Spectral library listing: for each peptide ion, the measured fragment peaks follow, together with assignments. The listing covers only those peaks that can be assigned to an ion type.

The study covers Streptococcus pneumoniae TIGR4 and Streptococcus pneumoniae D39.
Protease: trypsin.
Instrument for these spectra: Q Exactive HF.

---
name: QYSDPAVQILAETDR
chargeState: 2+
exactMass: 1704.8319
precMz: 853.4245
m_z: [136.075, 169.097, 175.119, 264.134, 274.123, 361.152, 476.174, 477.169, 574.218, 591.268, 645.255, 704.364, 817.436, 945.492, 1044.576, 1212.661, 1414.745]
relInt: [27, 26, 26, 31, 15, 14, 41, 31, 27, 19, 17, 33, 27, 33, 30, 100, 25]
ion: ["imm. Y", "int PA", "y1", "a2", "b2-H2O", "b3-H2O", "b4-H2O", "b4-NH3", "b5-NH3", "y5", "b6-NH3", "y6", "y7", "y8", "y9", "y11", "y13"]
Match probability: 99%

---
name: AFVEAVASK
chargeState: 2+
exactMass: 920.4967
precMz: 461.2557
m_z: [72.081, 84.082, 120.081, 129.102, 130.086, 143.117, 171.113, 191.118, 216.134, 229.118, 234.145, 242.150, 287.169, 305.181, 318.180, 371.194, 399.223, 404.247, 475.286, 586.321, 604.326, 703.393]
relInt: [20, 6, 95, 12, 3, 2, 6, 100, 4, 13, 19, 3, 3, 26, 3, 8, 4, 9, 19, 3, 15, 12]
ion: ["imm. V", "imm. K-NH3", "imm. F", "y1-H2O", "y1-NH3", "int AV-CO", "int AV", "a2", "y2-H2O", "int VE", "y2", "int AVA", "y3-H2O", "y3", "b3", "int EAVA", "int VEAV", "y4", "y5", "y6-H2O", "y6", "y7"]
Match probability: 99%

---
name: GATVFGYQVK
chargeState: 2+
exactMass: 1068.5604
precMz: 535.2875
m_z: [74.061, 101.072, 120.081, 136.075, 147.114, 212.107, 230.113, 246.182, 311.173, 349.150, 356.228, 357.215, 368.159, 374.241, 448.219, 496.217, 594.326, 741.390, 840.448]
relInt: [29, 50, 30, 32, 19, 100, 63, 27, 30, 35, 12, 22, 22, 11, 12, 27, 58, 69, 10]
ion: ["imm. T", "a2", "imm. F", "imm. Y", "y1", "b3-H2O", "b3", "y2", "b4-H2O", "int GYQ", "y3-H2O", "y3-NH3", "int FGY", "y3", "int GYQV", "int FGYQ", "y5", "y6", "y7"]
Match probability: 99%

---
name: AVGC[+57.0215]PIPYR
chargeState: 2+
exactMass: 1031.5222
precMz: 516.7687
m_z: [72.081, 86.097, 133.042, 143.118, 171.113, 175.118, 183.148, 190.063, 211.143, 218.058, 228.135, 418.208, 435.234, 548.322, 645.373, 862.422]
relInt: [32, 6, 21, 100, 51, 18, 20, 15, 8, 10, 12, 26, 40, 7, 95, 25]
ion: ["imm. V", "imm. L/I", "imm. C(cam)", "a2", "b2", "y1", "int PI-CO", "int GC[+57.0215]-CO", "int PI", "int GC[+57.0215]", "b3", "y3-NH3", "y3", "y4", "y5", "y7"]
Match probability: 99%